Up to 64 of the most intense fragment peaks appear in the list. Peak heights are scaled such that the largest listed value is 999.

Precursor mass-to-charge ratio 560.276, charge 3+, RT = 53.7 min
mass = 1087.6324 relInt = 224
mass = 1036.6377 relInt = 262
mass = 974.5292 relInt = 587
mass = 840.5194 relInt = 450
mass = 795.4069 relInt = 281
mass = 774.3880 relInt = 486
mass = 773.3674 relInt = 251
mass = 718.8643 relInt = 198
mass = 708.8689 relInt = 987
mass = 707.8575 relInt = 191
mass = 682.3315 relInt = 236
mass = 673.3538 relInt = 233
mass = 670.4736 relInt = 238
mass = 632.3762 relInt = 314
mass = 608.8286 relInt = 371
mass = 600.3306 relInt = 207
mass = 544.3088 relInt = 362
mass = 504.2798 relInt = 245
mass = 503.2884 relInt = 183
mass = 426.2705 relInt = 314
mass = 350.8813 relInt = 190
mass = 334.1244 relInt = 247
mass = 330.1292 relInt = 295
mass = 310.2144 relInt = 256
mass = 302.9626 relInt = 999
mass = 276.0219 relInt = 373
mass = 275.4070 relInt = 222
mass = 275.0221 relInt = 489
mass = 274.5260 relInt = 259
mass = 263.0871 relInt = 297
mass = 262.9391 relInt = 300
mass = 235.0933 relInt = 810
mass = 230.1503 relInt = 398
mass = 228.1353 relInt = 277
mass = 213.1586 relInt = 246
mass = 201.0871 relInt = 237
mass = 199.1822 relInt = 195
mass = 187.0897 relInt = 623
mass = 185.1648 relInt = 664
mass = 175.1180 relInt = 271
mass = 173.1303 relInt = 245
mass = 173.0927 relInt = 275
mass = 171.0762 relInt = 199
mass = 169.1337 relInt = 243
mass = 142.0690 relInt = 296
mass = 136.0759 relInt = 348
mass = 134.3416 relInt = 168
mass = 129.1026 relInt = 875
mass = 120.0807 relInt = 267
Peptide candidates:
1. MMAEELNLDKETVR (very high, 99%)
Mods: none
Monoisotopic mass: 1677.8066 Da
Cleavages seen: 9 of 13
Fragment matches: 708.87 -> y12^2, 235.09 -> a2, 974.53 -> y8, 774.39 -> y13^2, 608.83 -> y10^2, 544.31 -> y9^2, 632.38 -> y5, 263.09 -> b2, 330.13 -> int. AEE, 175.12 -> y1, 334.12 -> b3, 504.28 -> y4, 673.35 -> y11^2

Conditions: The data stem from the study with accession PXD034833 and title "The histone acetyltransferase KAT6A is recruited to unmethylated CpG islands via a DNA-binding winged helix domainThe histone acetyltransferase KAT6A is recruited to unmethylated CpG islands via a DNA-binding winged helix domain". Sample origin: Homo sapiens. Sample details: strain: HEK293; material: cells; extract: FLAG immunoprecipitation. The digest was prepared with trypsin. Tandem mass spectra were obtained on Q Exactive HF by means of HCD fragmentation.